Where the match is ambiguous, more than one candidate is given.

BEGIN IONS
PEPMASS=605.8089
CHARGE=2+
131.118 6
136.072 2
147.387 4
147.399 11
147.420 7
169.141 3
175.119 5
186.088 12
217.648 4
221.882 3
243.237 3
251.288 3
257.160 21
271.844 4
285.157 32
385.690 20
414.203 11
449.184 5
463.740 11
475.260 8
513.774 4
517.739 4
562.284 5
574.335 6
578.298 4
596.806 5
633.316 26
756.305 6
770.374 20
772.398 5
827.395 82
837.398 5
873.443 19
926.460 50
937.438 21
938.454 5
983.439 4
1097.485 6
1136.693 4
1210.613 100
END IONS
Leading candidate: GGAVVGHALC[Carbamidomethyl]NR (confident, 99%)
Monoisotopic mass: 1209.6037 Da; Matched intensity: 72%; Bonds covered: 7 of 11; Source protein: Diamine acetyltransferase 2-like (LOC113493024, A0A7E5VE66); Position in protein: 69-80; Protein's organism: Trichoplusia ni; Residues the ladder does not order: G1-A3, L9-N11
Marked peaks:
| m/z | ion |
|---|---|
| 175.12 | y1 |
| 186.09 | b3 |
| 257.16 | a4 |
| 285.16 | b4 |
| 385.69 | y6^2+ |
| 414.20 | y7^2+ |
| 463.74 | y8^2+ |
| 562.28 | y4 |
| 578.30 | b7 |
| 596.81 | precursor-18^2+ |
| 633.32 | y5 |
| 770.37 | y6 |
| 827.40 | y7 |
| 926.46 | y8 |
| 1210.61 | precursor |

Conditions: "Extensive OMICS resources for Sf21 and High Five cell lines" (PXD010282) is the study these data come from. The study covers Spodoptera frugiperda and Trichoplusia ni. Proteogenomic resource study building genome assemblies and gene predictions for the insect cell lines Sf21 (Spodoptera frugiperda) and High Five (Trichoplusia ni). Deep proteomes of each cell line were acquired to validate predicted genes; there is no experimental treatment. Proteolysis: trypsin. Charge deconvolution was applied to those fragments whose charge was readable.